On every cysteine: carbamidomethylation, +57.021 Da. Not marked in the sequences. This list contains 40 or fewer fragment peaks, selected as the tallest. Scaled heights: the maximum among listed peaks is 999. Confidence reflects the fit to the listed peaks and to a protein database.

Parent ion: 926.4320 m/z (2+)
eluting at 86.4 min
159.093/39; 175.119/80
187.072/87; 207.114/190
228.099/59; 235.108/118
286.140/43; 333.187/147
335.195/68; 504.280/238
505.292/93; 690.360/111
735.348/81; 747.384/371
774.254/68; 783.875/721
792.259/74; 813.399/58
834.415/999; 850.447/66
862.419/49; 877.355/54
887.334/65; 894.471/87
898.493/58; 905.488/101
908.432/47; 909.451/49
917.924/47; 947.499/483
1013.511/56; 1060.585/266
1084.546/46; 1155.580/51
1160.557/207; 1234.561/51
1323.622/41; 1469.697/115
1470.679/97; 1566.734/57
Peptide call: GEVPPGCAAYGFVVDGTR
Confidence in the match: very likely
Modified residues: only the fixed ones
Precursor mass error: -6.8 ppm
Share of listed intensity explained: 28%
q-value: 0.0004
Protein: Host cell factor Kelch-repeats domain-containing protein (101746972, A0A8R1WHD7)
Neutral mass: 1850.849 Da
Residues the ladder does not order: G1-E2, P5-C7, G11-D15, G16-T17
Fragment assignments: 783.875: y15^2+ | 333.187: y3 | 1469.697: y14 | 187.072: b2 | 735.348: y14^2+ | 175.119: y1 | 850.447: y8 | 1566.734: y15 | 1013.511: y9 | 1155.580: y11 | 917.924: parent-NH3^2+ | 1084.546: y10 | 286.140: b3

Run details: The sample derives from Bombyx mori. Sample details: material: whole animal; time: pupa, day 3 post-pupation; stage: pupa. Digestion enzyme: trypsin. Spectra were acquired by HCD fragmentation; the instrument was Orbitrap Exploris 480.